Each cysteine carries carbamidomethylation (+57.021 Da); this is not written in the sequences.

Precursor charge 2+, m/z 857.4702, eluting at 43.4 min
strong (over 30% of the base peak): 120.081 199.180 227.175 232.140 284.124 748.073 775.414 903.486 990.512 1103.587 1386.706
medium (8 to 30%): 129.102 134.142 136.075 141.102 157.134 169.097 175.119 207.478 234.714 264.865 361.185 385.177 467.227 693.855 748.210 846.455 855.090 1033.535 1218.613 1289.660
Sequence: LLTPADLSGAGLLMEGR, fairly confident
Modifications: none
Formula: C74H128N20O24S
Bonds covered: 12 of 16
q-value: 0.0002
Ion assignments: 141.10: internal-PA-CO | 169.10: internal-PA | 175.12: y1 | 199.18: a2 | 227.18: b2 | 232.14: y2 | 284.12: internal-PAD | 361.19: y3 | 693.86: y14^2 | 775.41: y7 | 846.46: y8 | 903.49: y9 | 990.51: y10 | 1103.59: y11 | 1218.61: y12 | 1289.66: y13 | 1386.71: y14

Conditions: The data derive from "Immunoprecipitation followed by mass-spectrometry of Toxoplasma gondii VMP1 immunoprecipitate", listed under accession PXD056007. The biological material was derived from Toxoplasma gondii RH. Experimental condition: strain: RH TIR1; material: tachyzoites grown in human foreskin fibroblasts; genotype: VMP1 auxin-inducible degron, HA-tagged; treatment: no auxin (IAA); time: 48 h post-infection; extract: anti-HA immunoprecipitate. The proteins underwent trypsin digestion. Spectra were acquired by HCD fragmentation; the instrument was Q Exactive HF.